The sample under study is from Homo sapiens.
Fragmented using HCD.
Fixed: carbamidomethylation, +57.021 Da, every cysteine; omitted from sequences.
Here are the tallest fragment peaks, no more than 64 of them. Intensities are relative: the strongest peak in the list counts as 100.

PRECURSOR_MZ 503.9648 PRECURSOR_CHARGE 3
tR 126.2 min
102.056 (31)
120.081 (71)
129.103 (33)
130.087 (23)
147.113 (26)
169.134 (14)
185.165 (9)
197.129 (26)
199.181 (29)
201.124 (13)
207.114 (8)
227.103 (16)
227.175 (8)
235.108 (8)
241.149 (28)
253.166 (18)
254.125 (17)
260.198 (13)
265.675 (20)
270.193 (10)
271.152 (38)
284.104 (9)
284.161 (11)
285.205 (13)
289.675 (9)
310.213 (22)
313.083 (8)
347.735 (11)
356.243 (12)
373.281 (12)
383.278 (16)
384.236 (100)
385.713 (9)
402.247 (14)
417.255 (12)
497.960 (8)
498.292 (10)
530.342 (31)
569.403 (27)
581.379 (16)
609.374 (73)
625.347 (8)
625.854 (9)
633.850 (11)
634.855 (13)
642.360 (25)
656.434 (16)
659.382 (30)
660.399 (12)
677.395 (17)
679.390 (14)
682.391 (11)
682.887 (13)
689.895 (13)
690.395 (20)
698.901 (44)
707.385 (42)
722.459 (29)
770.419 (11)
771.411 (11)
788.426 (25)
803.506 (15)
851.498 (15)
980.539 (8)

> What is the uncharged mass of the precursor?
A neutral mass of 1508.873 Da follows from (m/z − 1.00728) × 3.

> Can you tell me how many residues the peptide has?
Number of residues: 12.

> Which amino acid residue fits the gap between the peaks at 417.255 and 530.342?
A gap of 113.087 fits leucine or isoleucine (L/I), residue mass 113.084.

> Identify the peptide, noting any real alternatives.
LLRPELEELRNK
Certainty: 0.99
Next best: nothing close

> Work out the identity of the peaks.
102.056 immonium E | 129.103 y(1)-H2O | 130.087 y(1)-NH3 | 147.113 y(1) | 199.181 a(2) | 227.103 internal PE | 227.175 b(2) | 265.675 y(4)++ | 270.193 internal LR | 383.278 b(3) | 385.713 y(6)-H2O++ | 417.255 y(3) | 497.960 parent-H2O+++ | 498.292 parent-NH3+++ | 530.342 y(4) | 581.379 a(5) | 609.374 b(5) | 633.850 y(10)-NH3++ | 642.360 y(10)++ | 659.382 y(5) | 682.391 b(11)++ | 682.887 b(11)++ 13C | 689.895 y(11)-H2O++ | 690.395 y(11)-NH3++ | 698.901 y(11)++ | 722.459 b(6) | 770.419 y(6)-H2O | 771.411 y(6)-NH3 | 788.426 y(6) | 851.498 b(7) | 980.539 b(8)
Further peaks fit a co-eluting peptide: NRLPPEFSPVIIK (3+), giving 260.198 y(2) | 271.152 b(2) | 373.281 y(3) | 384.236 b(3) | 569.403 y(5) | 656.434 y(6) | 707.385 b(6) | 803.506 y(7)